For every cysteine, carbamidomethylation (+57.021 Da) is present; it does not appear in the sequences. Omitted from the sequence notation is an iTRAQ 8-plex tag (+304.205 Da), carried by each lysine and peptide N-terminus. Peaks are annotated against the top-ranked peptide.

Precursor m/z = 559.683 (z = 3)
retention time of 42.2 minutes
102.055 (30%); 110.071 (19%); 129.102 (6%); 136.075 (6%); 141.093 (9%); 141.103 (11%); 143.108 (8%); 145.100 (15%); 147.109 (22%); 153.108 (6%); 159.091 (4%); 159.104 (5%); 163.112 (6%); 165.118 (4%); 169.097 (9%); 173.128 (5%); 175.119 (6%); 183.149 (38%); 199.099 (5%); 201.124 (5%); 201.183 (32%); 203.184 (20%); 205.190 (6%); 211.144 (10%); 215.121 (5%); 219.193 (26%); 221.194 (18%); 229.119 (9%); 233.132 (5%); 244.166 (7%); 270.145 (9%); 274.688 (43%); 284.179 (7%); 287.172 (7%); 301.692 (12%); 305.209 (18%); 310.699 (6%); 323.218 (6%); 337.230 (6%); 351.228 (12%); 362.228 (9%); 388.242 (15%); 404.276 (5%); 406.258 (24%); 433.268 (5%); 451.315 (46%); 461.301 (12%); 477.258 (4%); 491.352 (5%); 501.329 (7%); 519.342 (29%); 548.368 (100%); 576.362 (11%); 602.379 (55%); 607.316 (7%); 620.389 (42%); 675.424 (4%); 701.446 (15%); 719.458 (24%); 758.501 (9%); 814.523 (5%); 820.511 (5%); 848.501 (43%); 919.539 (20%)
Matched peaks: 102.055 = immonium E | 141.103 = AP-CO internal | 169.097 = AP internal | 173.128 = TV-CO internal | 183.149 = PL-CO internal | 201.124 = TV internal | 211.144 = PL internal | 229.119 = VE internal | 274.688 = y2++ | 305.209 = cleaved tag | 406.258 = b1 | 451.315 = y1 | 491.352 = a2 | 501.329 = b2-H2O | 519.342 = b2 | 548.368 = y2 | 602.379 = b3-H2O | 620.389 = b3 | 701.446 = b4-H2O | 719.458 = b4 | 758.501 = y4 | 848.501 = b5 | 919.539 = b6
Likeliest peptide: TLTVEAPLPK [99%]
Calculated monoisotopic mass: 1676.0334 Da
Cleavages seen: 8 of 9
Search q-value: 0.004

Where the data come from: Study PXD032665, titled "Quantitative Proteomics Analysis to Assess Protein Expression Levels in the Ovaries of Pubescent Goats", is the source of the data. The sample was sourced from Capra hircus. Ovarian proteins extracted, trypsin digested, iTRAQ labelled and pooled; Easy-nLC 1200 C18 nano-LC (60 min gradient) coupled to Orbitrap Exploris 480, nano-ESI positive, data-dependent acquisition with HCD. Protein digestion was performed with trypsin.